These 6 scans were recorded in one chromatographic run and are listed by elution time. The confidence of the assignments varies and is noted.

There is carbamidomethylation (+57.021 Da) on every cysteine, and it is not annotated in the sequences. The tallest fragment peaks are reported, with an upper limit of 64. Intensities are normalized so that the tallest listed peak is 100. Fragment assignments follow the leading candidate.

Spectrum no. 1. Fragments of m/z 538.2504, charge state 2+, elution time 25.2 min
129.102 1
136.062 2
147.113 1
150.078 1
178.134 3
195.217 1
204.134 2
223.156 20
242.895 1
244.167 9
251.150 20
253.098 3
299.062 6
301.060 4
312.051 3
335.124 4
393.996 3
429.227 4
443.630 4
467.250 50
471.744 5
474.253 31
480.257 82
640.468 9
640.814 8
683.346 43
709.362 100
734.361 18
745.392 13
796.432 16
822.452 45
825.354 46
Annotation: 147.11 = y1 +K; 244.17 = y2 +P; 825.35 = y8; 251.15 = b2 +HL; 129.10 = y1-H2O; 734.36 = b8-H3PO4; 223.16 = a2
Peptide call: HLGNAATS(+79.97)PK (prob. 0.60); or HLGNAAT(+79.97)SPK (prob. 0.30)
From protein: Zinc finger CCCH domain-containing protein 8 (Zc3h8, Q9JJ48)
Organism: Mus musculus
Observed mass: 1074.486 Da

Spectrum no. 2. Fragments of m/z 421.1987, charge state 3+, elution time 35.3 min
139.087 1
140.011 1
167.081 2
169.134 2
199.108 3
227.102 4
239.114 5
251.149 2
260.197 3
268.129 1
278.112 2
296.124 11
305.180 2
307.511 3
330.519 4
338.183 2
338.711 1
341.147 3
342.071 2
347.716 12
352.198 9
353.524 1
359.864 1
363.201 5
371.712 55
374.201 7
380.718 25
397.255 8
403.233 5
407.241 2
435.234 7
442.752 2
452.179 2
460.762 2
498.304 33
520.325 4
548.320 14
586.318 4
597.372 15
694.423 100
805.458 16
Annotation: 260.20 = y2 +LK; 397.26 = y3 +H; 498.30 = y4 +T; 597.37 = y5 +V; 694.42 = y6 +P; 347.72 = y6++; 460.76 = y8++ +PE; 307.51 = y8+++; 342.07 = b3 +SSS(+79.97); 338.71 = y6-H2O++; 805.46 = y7-H2O; 403.23 = y7-H2O++; 341.15 = b4-H3PO4; 199.11 = int(PE-CO); 227.10 = int(PE); 239.11 = int(TH); 251.15 = int(HL); 338.18 = int(VTH); 352.20 = int(THL); 435.23 = int(PVTH); 548.32 = int(PVTHL)
Peptide call: SSS(+79.97)PEPVTHLK (prob. 0.50); or SS(+79.97)SPEPVTHLK (prob. 0.30); or S(+79.97)SSPEPVTHLK (prob. 0.20)
From protein: Rho GTPase-activating protein 1 (Arhgap1, Q5FWK3)
Organism: Mus musculus
Observed mass: 1260.574 Da

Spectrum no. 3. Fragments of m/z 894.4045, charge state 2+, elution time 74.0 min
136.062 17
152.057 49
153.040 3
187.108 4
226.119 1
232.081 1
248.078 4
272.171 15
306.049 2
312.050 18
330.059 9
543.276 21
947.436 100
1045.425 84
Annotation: 272.17 = y2 +PR; 1045.43 = y9; 543.28 = b5; 947.44 = y9-H3PO4; 187.11 = a2
Peptide call: DVTNLTVGGFTPM(+15.99)S(+79.97)PR (prob. 0.45); or DVTNLTVGGFT(+79.97)PM(+15.99)SPR (prob. 0.15)
Observed mass: 1786.794 Da

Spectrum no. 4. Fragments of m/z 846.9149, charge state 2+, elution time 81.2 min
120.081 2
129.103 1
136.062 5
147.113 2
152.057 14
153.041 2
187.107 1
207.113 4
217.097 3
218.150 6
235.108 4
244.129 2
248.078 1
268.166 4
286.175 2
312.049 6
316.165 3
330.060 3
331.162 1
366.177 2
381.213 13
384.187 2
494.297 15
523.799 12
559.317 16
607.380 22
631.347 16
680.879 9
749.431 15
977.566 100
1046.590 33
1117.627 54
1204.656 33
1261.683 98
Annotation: 147.11 = y1 +K; 218.15 = y2 +A; 381.21 = y3 +Y; 494.30 = y4 +L; 607.38 = y5 +L; 977.57 = y9; 235.11 = b2 +FS; 129.10 = y1-H2O; 1046.59 = y10-H3PO4; 523.80 = y10-H3PO4++; 1117.63 = y11-H3PO4; 559.32 = y11-H3PO4++; 1204.66 = y12-H3PO4; 1261.68 = y13-H3PO4; 631.35 = y13-H3PO4++; 680.88 = y14-H3PO4++; 217.10 = b2-H2O; 316.17 = b3-H2O; 207.11 = a2; 187.11 = int(SV); 244.13 = int(SVG); 331.16 = int(SVGS); 120.08 = immonium F
Peptide call: FSVGSAS(+79.97)PSSVLLYAK (prob. 0.99)
Calculated mass: 1691.8172 Da
Backbone bonds with an ion: 7 of 15
From protein: Dihydroxyacetone phosphate acyltransferase (Gnpat, P98192)
Organism: Mus musculus
Observed mass: 1691.815 Da

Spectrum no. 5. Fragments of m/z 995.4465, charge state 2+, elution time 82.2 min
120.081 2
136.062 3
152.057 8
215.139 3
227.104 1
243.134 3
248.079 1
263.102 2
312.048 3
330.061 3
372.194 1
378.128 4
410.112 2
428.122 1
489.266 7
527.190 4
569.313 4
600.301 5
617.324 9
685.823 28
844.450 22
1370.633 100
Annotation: 489.27 = y4; 617.32 = y5 +Q; 844.45 = y7 +NI; 1370.63 = y11; 685.82 = y11++; 243.13 = b2 +EL; 600.30 = y5-NH3; 372.19 = b3-H2O; 215.14 = a2; 263.10 = int(FD); 378.13 = int(FDD); 410.11 = int(PS(+79.97)Y-H2O); 428.12 = int(PS(+79.97)Y); 527.19 = int(PS(+79.97)YV); 120.08 = immonium F
Peptide call: ELFDDPS(+79.97)YVNIQNLDK (prob. 0.50); or ELFDDPSY(+79.97)VNIQNLDK (prob. 0.40)
From protein: SHC-transforming protein 1 (Shc1, P98083)
Organism: Mus musculus
Observed mass: 1988.878 Da

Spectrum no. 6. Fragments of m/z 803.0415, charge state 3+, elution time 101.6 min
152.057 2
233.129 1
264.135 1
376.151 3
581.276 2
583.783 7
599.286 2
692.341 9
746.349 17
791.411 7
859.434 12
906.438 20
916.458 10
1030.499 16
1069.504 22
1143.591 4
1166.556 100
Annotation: 692.34 = y6; 791.41 = y7 +V; 906.44 = y8 +D; 1069.50 = y9 +Y; 1166.56 = y10 +P; 583.78 = y10++; 264.14 = b3-H3PO4; 599.29 = b6-H3PO4; 746.35 = b7-H3PO4; 859.43 = b8-H3PO4; 916.46 = b9-H3PO4; 1030.50 = b10-H3PO4; 1143.59 = b11-H3PO4; 376.15 = int(PYD)
Peptide call: S(+79.97)PPYTAFLGNLPYDVTEDSIK (prob. 0.95)
Calculated mass: 2406.1032 Da
Backbone bonds with an ion: 5 of 20
From protein: Eukaryotic translation initiation factor 4B (Eif4b, Q8BGD9)
Organism: Mus musculus
Observed mass: 2406.103 Da

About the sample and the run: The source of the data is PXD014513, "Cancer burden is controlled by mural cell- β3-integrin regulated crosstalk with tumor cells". Sample source (organism): Mus musculus. Lysis in 8 M urea, dilution to 2 M with HEPES, trypsin digestion, Oasis-HLB desalting, TiO2 phosphopeptide enrichment; LC-MS/MS on Q Exactive Plus. Peptides were generated by digestion with trypsin. Instrument | Q Exactive Plus.